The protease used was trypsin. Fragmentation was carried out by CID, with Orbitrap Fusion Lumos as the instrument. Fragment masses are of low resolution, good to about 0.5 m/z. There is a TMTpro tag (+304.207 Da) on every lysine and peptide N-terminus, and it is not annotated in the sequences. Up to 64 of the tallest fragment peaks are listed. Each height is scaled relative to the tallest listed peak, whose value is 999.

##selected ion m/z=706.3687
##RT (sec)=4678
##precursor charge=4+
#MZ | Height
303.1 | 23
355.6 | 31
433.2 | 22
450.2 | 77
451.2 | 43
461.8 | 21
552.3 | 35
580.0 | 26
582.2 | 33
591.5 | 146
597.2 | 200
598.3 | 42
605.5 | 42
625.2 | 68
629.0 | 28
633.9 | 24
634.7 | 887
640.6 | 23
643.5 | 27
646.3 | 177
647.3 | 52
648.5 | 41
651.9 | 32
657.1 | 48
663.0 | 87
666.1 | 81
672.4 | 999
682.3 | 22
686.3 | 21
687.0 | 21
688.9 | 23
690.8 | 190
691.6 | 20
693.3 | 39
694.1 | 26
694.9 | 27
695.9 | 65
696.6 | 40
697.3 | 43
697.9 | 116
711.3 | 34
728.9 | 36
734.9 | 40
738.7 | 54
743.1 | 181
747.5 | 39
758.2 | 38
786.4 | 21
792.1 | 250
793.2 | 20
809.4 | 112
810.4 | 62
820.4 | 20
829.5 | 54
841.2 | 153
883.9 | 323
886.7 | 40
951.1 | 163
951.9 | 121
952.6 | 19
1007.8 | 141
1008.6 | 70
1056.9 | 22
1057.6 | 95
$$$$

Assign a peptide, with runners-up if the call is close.
RIPIHNEDITYDELVLM[Oxidation]M[Oxidation]QR (confidence 99%)

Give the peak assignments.
m/z 303.1: y2
m/z 450.2: y3
m/z 597.2: y4
m/z 809.4: y6
m/z 951.9: y15(2+)
m/z 747.5: b10(2+)
m/z 886.7: b12(2+)
m/z 591.5: b12(3+)
m/z 951.1: b13(2+)
m/z 634.7: b13(3+)
m/z 1007.8: b14(2+)
m/z 672.4: b14(3+)
m/z 743.1: b16(3+)
m/z 883.9: b19(3+)
m/z 693.3: y5-17
m/z 792.1: b17(3+) or y6-17
m/z 598.3: y4 13C
m/z 810.4: y6 13C

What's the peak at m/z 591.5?
The ion b12(3+) accounts for m/z 591.5: the first 12 residues (RIPIHNEDITYD), charge 3+.